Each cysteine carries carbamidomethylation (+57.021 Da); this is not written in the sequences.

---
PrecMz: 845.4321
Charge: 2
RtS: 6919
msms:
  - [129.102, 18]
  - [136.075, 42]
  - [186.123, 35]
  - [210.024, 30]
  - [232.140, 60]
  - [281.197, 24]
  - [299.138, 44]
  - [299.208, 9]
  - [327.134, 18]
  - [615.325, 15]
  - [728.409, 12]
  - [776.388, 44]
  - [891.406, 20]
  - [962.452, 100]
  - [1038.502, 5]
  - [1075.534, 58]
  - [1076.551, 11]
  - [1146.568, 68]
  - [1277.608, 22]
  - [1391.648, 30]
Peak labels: 186.123 [b2], 232.140 [y2], 281.197 [b3-H2O], 299.208 [b3], 615.325 [b6], 728.409 [b7], 776.388 [y8], 891.406 [y9], 962.452 [y10], 1075.534 [y11], 1146.568 [y12], 1277.608 [y13], 1391.648 [y14]
Candidate peptides: {"GKLNMAIADGSVSVDGR": "confident"}
Modifications: none
Elemental formula: C69H120N22O25S
Precursor mass error: -1.1 ppm
Share of listed intensity explained: 75%
Backbone bonds with an ion: 9 of 16
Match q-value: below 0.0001
Organism: Pseudomonas putida
Measured neutral mass: 1688.850 Da
Order taken from the database: G1-K2, G10-D15, G16-R17

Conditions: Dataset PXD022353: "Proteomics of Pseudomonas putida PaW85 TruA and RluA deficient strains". The sample under study is from Pseudomonas putida KT2440. Conditions of this sample: strain: PaW85 (KT2440 isogenic); material: whole cells; genotype: truA deletion; medium: M9 glucose + casamino acids; time: mid-log phase. The digestion used trypsin. These spectra were measured on LTQ Orbitrap XL.